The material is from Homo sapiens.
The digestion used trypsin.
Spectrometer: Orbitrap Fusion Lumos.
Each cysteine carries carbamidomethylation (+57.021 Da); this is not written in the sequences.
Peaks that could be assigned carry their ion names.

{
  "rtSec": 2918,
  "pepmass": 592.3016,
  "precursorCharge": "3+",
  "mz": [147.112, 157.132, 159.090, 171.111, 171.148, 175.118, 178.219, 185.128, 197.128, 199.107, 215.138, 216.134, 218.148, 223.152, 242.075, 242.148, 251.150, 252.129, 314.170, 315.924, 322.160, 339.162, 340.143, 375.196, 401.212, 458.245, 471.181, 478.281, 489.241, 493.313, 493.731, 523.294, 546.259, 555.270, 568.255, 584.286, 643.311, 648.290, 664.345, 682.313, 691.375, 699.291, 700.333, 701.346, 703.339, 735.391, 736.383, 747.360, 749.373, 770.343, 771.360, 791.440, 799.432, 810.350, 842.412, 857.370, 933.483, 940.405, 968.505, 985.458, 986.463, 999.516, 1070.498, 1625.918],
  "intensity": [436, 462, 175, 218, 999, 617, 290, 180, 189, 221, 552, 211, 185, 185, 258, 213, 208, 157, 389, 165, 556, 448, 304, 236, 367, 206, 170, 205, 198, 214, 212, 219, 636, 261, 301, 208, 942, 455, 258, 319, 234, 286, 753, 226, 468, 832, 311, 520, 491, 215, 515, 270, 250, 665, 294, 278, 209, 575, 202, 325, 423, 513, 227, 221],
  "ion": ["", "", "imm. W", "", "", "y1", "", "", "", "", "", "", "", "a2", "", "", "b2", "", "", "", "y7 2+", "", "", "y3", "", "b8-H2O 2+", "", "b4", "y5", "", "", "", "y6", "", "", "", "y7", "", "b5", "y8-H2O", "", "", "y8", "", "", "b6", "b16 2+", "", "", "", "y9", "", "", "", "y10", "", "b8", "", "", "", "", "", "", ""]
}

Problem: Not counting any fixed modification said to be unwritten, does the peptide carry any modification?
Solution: No modifications to list.

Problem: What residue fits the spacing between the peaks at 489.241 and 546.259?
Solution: Peak-to-peak difference 57.018; matches glycine (G), residue mass 57.021.

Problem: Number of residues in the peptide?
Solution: Number of residues: 18.

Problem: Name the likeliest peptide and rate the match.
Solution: LHVQWAPTAAGPGGGAER
Conf.: confident, 99%

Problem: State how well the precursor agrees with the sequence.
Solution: Calculation gives m/z 592.3043, hence an error of -4.6 ppm.

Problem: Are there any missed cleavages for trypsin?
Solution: None were missed.

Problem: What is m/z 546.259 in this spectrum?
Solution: Peak at m/z 546.259, assigned y6: the last 6 residues (GGGAER), charge 1+.